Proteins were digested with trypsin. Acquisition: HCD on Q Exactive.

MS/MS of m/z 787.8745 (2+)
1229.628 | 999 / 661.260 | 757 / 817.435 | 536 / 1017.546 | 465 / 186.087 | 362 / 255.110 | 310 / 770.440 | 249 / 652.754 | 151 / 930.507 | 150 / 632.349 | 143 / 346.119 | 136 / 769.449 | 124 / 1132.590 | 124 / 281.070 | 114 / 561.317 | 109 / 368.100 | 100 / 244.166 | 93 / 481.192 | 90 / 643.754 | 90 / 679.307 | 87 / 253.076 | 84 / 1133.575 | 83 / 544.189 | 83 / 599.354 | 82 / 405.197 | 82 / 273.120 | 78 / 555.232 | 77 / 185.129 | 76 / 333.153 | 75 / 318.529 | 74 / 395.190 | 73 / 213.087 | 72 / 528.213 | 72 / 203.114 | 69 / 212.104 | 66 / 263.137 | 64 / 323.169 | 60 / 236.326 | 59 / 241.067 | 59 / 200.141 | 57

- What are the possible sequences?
  GQC[+57.0215]PDSINAALIC[+57.0215]R (confidence 99%)

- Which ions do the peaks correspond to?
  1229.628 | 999 y11 / 661.260 | 757 unassigned / 817.435 | 536 y7 / 1017.546 | 465 y9 / 186.087 | 362 b2 / 255.110 | 310 unassigned / 770.440 | 249 unassigned / 652.754 | 151 unassigned / 930.507 | 150 y8 / 632.349 | 143 y5 / 346.119 | 136 b3 / 769.449 | 124 unassigned / 1132.590 | 124 y10 / 281.070 | 114 unassigned / 561.317 | 109 y4 / 368.100 | 100 unassigned / 244.166 | 93 unassigned / 481.192 | 90 unassigned / 643.754 | 90 unassigned / 679.307 | 87 unassigned / 253.076 | 84 unassigned / 1133.575 | 83 unassigned / 544.189 | 83 unassigned / 599.354 | 82 unassigned / 405.197 | 82 unassigned / 273.120 | 78 unassigned / 555.232 | 77 unassigned / 185.129 | 76 internal AL / 333.153 | 75 unassigned / 318.529 | 74 unassigned / 395.190 | 73 unassigned / 213.087 | 72 internal PD / 528.213 | 72 unassigned / 203.114 | 69 unassigned / 212.104 | 66 unassigned / 263.137 | 64 unassigned / 323.169 | 60 unassigned / 236.326 | 59 unassigned / 241.067 | 59 unassigned / 200.141 | 57 unassigned

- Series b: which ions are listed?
  b2 and b3.